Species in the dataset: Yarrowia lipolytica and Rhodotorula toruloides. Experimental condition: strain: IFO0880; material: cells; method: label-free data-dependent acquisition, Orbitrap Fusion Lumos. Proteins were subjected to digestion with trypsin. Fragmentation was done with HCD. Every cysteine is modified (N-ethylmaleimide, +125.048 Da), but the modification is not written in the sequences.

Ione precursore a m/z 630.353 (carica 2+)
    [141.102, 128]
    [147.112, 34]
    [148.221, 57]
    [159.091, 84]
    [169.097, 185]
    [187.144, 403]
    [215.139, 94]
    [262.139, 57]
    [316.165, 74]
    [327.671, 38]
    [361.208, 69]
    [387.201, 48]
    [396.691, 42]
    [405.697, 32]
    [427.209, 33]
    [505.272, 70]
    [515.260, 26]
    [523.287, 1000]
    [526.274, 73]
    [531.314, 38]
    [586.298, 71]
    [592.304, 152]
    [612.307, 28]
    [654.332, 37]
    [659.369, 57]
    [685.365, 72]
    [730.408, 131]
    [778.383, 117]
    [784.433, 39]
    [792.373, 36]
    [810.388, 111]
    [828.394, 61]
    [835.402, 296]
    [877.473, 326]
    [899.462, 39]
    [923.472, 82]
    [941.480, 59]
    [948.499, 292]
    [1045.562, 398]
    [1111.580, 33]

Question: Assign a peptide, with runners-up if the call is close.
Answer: TLPAFAQAVVDK
P(correct): 99%

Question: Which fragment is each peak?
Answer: 141.102 PA-CO internal, 147.112 y1+, 169.097 PA internal, 187.144 a2+, 215.139 b2+, 262.139 y2+, 316.165 PAF internal, 361.208 y3+, 387.201 PAFA internal, 515.260 PAFAQ internal, 523.287 y10++, 531.314 y5+, 586.298 PAFAQA internal, 659.369 y6+, 730.408 y7+, 877.473 y8+, 1045.562 y10+

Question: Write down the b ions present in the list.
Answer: b2.